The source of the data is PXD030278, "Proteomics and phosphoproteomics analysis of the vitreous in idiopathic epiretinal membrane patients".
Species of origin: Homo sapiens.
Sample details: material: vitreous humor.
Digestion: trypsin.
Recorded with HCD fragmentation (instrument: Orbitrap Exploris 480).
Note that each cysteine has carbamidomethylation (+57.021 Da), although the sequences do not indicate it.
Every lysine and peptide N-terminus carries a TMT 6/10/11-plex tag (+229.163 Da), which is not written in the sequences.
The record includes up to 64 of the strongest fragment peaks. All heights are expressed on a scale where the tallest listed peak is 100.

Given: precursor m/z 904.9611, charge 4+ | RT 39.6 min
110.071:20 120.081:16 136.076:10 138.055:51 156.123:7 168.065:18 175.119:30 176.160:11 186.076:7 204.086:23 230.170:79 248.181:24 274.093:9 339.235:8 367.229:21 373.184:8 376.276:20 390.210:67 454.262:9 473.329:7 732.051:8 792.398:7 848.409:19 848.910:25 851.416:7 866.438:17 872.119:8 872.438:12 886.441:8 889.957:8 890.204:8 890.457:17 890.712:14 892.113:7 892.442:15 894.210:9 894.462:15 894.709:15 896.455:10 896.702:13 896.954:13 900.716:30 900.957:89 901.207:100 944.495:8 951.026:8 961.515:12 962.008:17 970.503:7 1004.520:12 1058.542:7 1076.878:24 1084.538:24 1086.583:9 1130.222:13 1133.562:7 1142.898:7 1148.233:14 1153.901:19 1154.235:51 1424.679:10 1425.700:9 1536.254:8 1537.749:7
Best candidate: HSTIFENLANKADRDQYELLCLDNTR and a sodium ion in place of a proton (+21.982 Da), position not fixed by the fragments
Estimated confidence: 40%
Matched peaks:
cleaved tag: 230.170
y3: 390.210
y1: 175.119
y13++ M+1: 848.910
b1: 367.229
imm. H: 110.071
y13++: 848.409
imm. F: 120.081
b25+++: 1148.233
y8: 1004.520
b13++: 961.515
y11: 1424.679
imm. Y: 136.076
b2: 454.262
b6: 944.495
y3-NH3: 373.184
a1: 339.235
b7: 1058.542
y9: 1133.562
y17+++: 792.398